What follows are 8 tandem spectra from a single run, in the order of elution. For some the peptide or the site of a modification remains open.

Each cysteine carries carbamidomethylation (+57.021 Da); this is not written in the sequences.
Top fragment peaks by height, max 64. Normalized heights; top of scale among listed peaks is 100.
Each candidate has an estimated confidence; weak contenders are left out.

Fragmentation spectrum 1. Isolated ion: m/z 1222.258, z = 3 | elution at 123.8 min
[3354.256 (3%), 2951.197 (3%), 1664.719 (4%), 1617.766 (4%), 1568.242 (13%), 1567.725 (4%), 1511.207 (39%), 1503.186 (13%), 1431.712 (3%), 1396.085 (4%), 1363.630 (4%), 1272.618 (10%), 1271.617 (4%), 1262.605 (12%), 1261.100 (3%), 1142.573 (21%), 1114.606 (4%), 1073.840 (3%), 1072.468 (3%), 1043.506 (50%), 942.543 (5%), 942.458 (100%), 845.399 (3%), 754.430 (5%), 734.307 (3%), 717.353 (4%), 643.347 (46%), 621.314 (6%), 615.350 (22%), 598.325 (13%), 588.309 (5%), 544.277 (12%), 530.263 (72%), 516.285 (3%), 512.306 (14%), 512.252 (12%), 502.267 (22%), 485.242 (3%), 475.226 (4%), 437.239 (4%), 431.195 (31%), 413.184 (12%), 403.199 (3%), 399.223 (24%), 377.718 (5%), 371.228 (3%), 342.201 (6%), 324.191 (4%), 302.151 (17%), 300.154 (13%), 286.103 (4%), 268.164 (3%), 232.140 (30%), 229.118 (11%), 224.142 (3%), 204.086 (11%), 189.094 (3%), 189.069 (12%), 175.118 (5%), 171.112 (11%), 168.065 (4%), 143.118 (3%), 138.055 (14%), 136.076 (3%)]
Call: MGLEVIPVTSTTNKITAEDCTMEVTPGAEIQDGR at M+1 (high)
Modifications: only the fixed ones; Cleavages seen: 14 of 33; Measured neutral mass: 3663.752 Da (M+1 peak); Stretches of unproven order: M1-G2, P7-M22, P26-A28, Q31-D32
Matched peaks: internal-GL-CO (143.118), internal-GL (171.112), y1 (175.118), b2 (189.069), internal-EV (229.118), y2 (232.140), internal-GLE (300.154), b3 (302.151), internal-LEV-H2O (324.191), internal-LEV (342.201), internal-GLEV (399.223), a4 (403.199), b4-H2O (413.184), b4 (431.195), y4 (475.226), a5 (502.267), b5-H2O (512.252), b5 (530.263), y5 (588.309), a6 (615.350), b6 (643.347), y6 (717.353), y9 (942.458), y10 (1043.506), y11 (1142.573), y12 (1271.617), y12 M+1 (1272.618), y28^2 (1511.207)

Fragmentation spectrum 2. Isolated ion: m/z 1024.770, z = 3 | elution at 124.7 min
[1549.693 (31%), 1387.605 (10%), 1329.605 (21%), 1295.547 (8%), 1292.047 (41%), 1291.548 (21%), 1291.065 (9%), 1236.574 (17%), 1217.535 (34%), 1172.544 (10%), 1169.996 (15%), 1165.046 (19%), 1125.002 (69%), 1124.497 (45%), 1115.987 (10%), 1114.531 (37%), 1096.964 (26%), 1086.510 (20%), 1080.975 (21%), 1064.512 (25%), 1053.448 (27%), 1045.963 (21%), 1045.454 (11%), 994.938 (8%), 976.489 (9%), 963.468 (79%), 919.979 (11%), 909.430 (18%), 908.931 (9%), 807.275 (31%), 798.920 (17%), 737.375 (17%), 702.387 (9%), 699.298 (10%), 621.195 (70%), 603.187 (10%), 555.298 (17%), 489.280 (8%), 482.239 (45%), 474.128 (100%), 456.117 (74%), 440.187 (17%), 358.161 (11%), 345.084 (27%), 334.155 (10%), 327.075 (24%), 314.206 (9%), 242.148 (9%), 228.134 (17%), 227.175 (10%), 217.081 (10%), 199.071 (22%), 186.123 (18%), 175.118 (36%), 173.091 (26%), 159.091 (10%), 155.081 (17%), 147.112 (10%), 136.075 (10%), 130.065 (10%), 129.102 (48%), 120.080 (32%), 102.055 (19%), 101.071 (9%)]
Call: CNSEFWSATSGSHAPASDDTPEFCAALR at M+1 (moderate) or CN(deam)SEFWSATSGSHAPASDDTPEFCAALR (very low)
The 1 Da shift has two readings: isotope or deamidation.
Measured neutral mass: 3071.288 Da (M+1 peak)
Matched peaks for the first candidate: immonium E (102.055), immonium F (120.080), internal-AT-H2O (155.081), immonium W (159.091), internal-AT (173.091), y1 (175.118), internal-SE-H2O (199.071), internal-SE (217.081), internal-FW (334.155), b3-NH3 (345.084), b4-NH3 (474.128), y8^2 (482.239), b5-NH3 (621.195), y6 (737.375), b6-NH3 (807.275), y8 (963.468), y19^2 (994.938), y20^2 (1045.454), y20^2 M+1 (1045.963), y9 (1064.512), y21^2 (1080.975), y22-NH3^2 (1115.987), y22^2 (1124.497), y22^2 M+1 (1125.002), y23^2 (1217.535), y24^2 (1291.065), y14 (1549.693)

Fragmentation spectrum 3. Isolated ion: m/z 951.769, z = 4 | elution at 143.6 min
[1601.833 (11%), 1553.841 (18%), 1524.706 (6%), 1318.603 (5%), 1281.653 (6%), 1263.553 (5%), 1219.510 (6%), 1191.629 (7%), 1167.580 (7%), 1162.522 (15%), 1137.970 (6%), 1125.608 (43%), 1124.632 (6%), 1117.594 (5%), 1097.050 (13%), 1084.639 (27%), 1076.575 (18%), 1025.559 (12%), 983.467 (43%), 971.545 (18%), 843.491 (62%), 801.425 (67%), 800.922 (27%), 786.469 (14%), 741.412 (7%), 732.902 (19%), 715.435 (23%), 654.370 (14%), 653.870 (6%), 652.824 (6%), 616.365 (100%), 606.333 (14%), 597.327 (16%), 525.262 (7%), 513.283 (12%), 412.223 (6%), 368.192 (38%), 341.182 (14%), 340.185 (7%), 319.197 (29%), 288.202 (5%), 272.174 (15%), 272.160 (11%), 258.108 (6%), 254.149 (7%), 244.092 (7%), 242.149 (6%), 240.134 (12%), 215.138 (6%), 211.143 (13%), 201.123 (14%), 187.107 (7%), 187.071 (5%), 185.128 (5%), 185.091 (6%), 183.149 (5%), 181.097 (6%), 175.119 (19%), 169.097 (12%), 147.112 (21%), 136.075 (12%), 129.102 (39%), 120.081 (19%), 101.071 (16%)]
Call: KDSTPVIANVVSLASAPAAQPTVNSNSVLQGAVPTVTAK at M+1 (high)
Modifications: none; Cleavages seen: 13 of 38; Measured neutral mass: 3803.047 Da (M+1 peak); Stretches of unproven order: K1-I7, A8-V10, L13-A16, P17-V28, P34-V36, T37-A38
Matched peaks: immonium Q (101.071), y1-H2O (129.102), y1 (147.112), internal-AP (169.097), internal-IA (185.128), internal-VS (187.107), y2-NH3 (201.123), internal-APA (240.134), internal-LQ (242.149), internal-SLA-H2O (254.149), internal-SLA (272.160), y3 (319.197), internal-PAAQ (368.192), b10^2 (513.283), b12-H2O^2 (597.327), b12^2 (606.333), y6 (616.365), b13-H2O^2 (653.870), b13-H2O^2 M+1 (654.370), y7 (715.435), b15-H2O^2 (732.902), b7 (741.412), y8 (786.469), y9 (843.491), y10 (971.545), b10 (1025.559), y11 (1084.639), b11 (1124.632), y23^2 (1125.608), b16 (1553.841)

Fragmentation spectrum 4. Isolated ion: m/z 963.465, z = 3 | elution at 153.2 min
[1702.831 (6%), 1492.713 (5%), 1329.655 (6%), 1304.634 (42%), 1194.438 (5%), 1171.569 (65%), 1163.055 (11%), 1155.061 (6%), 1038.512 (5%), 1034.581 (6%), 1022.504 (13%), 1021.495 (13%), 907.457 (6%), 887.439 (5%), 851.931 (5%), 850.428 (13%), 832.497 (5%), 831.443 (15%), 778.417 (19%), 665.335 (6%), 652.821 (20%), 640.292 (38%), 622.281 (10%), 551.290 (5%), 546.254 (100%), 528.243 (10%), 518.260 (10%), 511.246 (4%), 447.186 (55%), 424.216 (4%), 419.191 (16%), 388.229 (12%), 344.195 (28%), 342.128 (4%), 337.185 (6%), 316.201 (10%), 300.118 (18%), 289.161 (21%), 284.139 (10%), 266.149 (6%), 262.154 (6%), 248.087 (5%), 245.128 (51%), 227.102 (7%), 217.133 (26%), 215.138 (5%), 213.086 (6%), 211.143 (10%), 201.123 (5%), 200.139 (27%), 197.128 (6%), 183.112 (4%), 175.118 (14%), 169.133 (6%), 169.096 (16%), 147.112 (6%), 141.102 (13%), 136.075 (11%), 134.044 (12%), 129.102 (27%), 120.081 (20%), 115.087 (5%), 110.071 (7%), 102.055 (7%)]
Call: SDPFVPPAASSEPLSTPWNELNYVGGR at M+1 (high)
Modifications: none; Cleavages seen: 14 of 26; Measured neutral mass: 2887.373 Da (M+1 peak); Stretches of unproven order: S1-P3, P6-E12, P13-L14, S15-T16, P17-W18
Matched peaks: immonium E (102.055), immonium F (120.081), immonium Y (136.075), internal-PA-CO (141.102), internal-PA (169.096), internal-VP-CO (169.133), y1 (175.118), internal-LS-H2O (183.112), internal-VP (197.128), internal-LS (201.123), internal-PL (211.143), internal-DP (213.086), internal-PF-CO (217.133), internal-EP (227.102), internal-PF (245.128), internal-PPA (266.149), internal-PW (284.139), y3 (289.161), b3 (300.118), internal-PPAA (337.185), internal-PFV (344.195), y4 (388.229), a4 (419.191), internal-PPAAS (424.216), b4 (447.186), internal-PPAASS (511.246), a5 (518.260), b5-H2O (528.243), b5 (546.254), y5 (551.290), y11^2 (652.821), y6 (665.335), y7 (778.417), y15^2 (851.931), y8 (907.457), y9 (1021.495), y9 M+1 (1022.504), y22-NH3^2 (1163.055), y22^2 (1171.569), y11 (1304.634), y13 (1492.713)

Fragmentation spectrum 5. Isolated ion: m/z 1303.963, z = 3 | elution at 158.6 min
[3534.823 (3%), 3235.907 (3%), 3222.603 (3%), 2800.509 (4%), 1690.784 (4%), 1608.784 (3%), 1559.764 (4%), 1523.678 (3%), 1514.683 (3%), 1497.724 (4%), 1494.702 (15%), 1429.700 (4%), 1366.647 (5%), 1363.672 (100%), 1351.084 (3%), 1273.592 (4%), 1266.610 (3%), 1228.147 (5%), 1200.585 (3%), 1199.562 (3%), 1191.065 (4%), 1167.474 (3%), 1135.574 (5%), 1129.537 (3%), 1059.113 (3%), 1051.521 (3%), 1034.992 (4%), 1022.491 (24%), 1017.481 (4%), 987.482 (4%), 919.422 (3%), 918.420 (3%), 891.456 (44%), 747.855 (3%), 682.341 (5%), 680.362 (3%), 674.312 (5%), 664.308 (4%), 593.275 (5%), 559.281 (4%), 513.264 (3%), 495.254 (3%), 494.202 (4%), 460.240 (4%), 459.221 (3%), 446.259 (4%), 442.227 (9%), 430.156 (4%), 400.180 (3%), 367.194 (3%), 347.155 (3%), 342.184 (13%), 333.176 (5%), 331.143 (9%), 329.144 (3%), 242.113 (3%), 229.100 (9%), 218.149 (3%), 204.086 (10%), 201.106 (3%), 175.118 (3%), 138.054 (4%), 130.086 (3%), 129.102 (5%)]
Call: TSASLASGNEVGKNLEGAVGNEESLMPMIMPNSFIDAK at M+1 (high)
Modifications: none; Cleavages seen: 15 of 37; Measured neutral mass: 3908.867 Da (M+1 peak); Stretches of unproven order: T1-S4, A6-E10, G12-L15, E16-L25, P31-N32, S33-F34, A37-K38
Matched peaks: y1-H2O (129.102), y1-NH3 (130.086), internal-MP-CO (201.106), y2 (218.149), internal-MP (229.100), b3-H2O (242.113), b4-H2O (329.144), y3 (333.176), internal-LMP (342.184), b4 (347.155), internal-GNEV (400.180), internal-GNEE (430.156), b5-H2O (442.227), y4 (446.259), b5 (460.240), b6-H2O (513.264), y10-H2O^2 (559.281), internal-PNSFID (674.312), y6 (680.362), y12^2 (682.341), y13^2 (747.855), y8 (891.456), b10 (918.420), b10 M+1 (919.422), b11 (1017.481), y9 (1022.491), b22-NH3^2 (1034.992), y10 (1135.574), b25-NH3^2 (1199.562), y11 (1266.610), b26^2 (1273.592), y12 (1363.672), b15 (1429.700), y13 (1494.702), y30-H2O^2 (1608.784)

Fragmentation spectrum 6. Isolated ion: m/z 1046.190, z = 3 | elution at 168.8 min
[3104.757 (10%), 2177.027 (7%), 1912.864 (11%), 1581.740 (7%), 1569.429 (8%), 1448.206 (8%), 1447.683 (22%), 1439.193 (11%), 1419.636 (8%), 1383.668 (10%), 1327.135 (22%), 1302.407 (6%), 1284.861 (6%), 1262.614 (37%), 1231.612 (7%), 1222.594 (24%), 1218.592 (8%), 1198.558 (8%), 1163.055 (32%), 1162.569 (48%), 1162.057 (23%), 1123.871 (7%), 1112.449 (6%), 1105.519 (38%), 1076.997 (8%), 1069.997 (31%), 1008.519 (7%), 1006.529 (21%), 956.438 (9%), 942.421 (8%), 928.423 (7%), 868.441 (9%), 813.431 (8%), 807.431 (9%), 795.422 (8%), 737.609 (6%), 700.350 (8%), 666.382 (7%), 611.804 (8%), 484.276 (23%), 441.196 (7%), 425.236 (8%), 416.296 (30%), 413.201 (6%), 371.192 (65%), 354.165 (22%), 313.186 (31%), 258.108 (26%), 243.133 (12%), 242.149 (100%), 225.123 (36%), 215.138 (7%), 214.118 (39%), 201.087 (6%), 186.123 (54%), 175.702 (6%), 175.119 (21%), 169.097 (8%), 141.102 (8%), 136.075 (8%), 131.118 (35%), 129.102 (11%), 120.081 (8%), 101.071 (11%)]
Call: LQELESLIANLGTGDEMVTDQAFEDRLK at M+1 (high)
Modifications: none; Cleavages seen: 13 of 27; Measured neutral mass: 3135.548 Da (M+1 peak); Stretches of unproven order: L1-Q2, E5-S6, N10-L11, G12-D15, E16-V18, T19-D20, Q21-A22, F23-D25, R26-K28
Matched peaks: immonium Q (101.071), immonium F (120.081), y1-H2O (129.102), internal-EL-CO (215.138), b2-NH3 (225.123), b2 (242.149), internal-EL (243.133), internal-QE (258.108), b3-NH3 (354.165), b3 (371.192), y3 (416.296), b4 (484.276), y10^2 (611.804), b6 (700.350), b7-H2O (795.422), y6 (807.431), b7 (813.431), y17^2 (956.438), y8 (1006.529), y19^2 (1069.997), y20^2 (1105.519), y21^2 (1162.057), y21^2 M+1 (1162.569), y22^2 (1218.592), y10 (1222.594), y26-NH3^2 (1439.193), y26^2 (1447.683), y13 (1581.740)

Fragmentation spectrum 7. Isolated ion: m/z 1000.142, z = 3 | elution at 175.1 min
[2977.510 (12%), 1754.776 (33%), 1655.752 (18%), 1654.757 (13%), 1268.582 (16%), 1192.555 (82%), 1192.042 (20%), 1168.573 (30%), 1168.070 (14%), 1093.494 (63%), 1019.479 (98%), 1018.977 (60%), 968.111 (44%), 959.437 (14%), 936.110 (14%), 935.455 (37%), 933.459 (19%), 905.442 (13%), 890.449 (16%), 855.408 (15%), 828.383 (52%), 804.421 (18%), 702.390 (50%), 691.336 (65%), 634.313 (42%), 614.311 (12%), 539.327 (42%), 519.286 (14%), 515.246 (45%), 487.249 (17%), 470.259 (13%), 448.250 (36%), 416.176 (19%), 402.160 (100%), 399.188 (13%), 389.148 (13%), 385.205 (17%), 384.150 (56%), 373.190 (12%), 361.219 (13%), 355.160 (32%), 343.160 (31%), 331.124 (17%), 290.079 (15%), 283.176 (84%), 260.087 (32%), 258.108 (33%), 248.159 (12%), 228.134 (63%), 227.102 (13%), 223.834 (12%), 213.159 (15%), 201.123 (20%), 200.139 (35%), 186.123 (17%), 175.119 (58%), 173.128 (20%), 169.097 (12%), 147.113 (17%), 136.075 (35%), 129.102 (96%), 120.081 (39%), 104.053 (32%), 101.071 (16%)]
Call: VLCSPVESEYISAEQIVCEIGDASSVR at M+1 (high) or VLCSPVESEYISAEQ(deam)IVCEIGDASSVR (very low)
The 1 Da shift has two readings: isotope or deamidation.
Modifications: only the fixed ones; Cleavages seen: 12 of 26; Measured neutral mass: 2997.404 Da (M+1 peak); Stretches of unproven order: V1-L2, S4-I16, S25-V26
Matched peaks for the first candidate: immonium Q (101.071), immonium Y (136.075), y1 (175.119), b2 (213.159), internal-GDAS (331.124), y3 (361.219), b3 (373.190), internal-VCE (389.148), internal-SAEQ (416.176), y4 (448.250), internal-EQIV (470.259), y5 (519.286), y6 (634.313), y7 (691.336), y8 (804.421), y9 (933.459), y10 (1093.494), y11 (1192.555)

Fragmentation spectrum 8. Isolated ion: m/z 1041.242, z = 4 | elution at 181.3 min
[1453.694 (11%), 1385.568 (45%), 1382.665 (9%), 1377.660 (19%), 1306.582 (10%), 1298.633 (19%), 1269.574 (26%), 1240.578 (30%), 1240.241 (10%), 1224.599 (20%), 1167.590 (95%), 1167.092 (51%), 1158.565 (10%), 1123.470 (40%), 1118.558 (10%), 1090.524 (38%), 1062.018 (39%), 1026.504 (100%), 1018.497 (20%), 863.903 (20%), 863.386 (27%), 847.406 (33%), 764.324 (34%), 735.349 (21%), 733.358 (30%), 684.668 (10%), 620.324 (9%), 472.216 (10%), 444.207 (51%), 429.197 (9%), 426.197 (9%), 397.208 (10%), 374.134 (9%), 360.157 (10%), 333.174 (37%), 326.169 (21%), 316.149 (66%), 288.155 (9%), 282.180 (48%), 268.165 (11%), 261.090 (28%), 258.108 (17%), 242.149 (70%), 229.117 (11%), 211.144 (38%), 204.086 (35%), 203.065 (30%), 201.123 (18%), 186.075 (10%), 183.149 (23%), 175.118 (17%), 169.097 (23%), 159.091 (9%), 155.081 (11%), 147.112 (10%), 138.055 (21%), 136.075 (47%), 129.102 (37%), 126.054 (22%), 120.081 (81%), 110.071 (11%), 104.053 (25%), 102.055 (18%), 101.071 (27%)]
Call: SDLQPPNYYEVMEFDPLAPAVTTEAIYEEIDAHQHK at M+1 (high)
Modifications: none; Cleavages seen: 15 of 35; Measured neutral mass: 4160.939 Da (M+1 peak); Stretches of unproven order: S1-D2, P5-V11, M12-F14, P19-E24, Y27-I30, A32-H35
Matched peaks: immonium Q (101.071), immonium E (102.055), immonium M (104.053), immonium H (110.071), immonium F (120.081), y1-H2O (129.102), immonium Y (136.075), y1 (147.112), b2 (203.065), internal-PAV (268.165), internal-PLA (282.180), a3 (288.155), b3 (316.149), internal-DPL (326.169), internal-EVM (360.157), internal-DPLA (397.208), b4-H2O (426.197), internal-EIDA (429.197), b4 (444.207), internal-PPNY (472.216), y5 (620.324), y18^3 (684.668), y6 (735.349), internal-PPNYYE (764.324), y18^2 (1026.504), y19^2 (1062.018), y20^2 (1118.558), y21-NH3^2 (1158.565), y21^2 (1167.092), y21^2 M+1 (1167.590), y22^2 (1224.599), y10 (1269.574), b11 (1306.582), y11 (1382.665), y12 (1453.694)

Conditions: Organism of origin: Homo sapiens. The proteins were cleaved with trypsin. Fragmentation used: HCD.